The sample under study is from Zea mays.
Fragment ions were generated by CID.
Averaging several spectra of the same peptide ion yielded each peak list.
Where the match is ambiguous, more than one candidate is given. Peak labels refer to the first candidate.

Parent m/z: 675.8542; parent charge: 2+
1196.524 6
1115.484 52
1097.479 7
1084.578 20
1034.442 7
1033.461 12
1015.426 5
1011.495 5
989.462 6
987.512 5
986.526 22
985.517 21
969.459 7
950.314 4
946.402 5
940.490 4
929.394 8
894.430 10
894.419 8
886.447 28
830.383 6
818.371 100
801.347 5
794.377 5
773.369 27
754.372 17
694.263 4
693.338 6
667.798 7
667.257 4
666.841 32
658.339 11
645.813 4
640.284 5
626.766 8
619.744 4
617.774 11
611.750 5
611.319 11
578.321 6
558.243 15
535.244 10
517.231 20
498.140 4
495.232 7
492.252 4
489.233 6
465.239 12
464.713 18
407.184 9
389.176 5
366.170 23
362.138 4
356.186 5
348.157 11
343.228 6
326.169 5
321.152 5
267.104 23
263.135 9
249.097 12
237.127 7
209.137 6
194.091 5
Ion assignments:
343.228  y3
658.339  y7
773.369  y8
886.447  y9
985.517  y10
1084.578  y11
611.319  y12 2+
267.104  b2
366.170  b3
465.239  b4
578.321  b5
693.338  b6
894.419  b9
249.097  b2-H2O
348.157  b3-H2O
666.841  prec-H2O 2+
986.526  y10 isotope
Assignment: EHVVLDGSGNPVK
Match probability: 0.99
Modified residues: none | Theoretical neutral mass: 1349.6939 Da | Cleavages seen: 8 of 12 | Residues the ladder does not order: G7-G9, P11-K13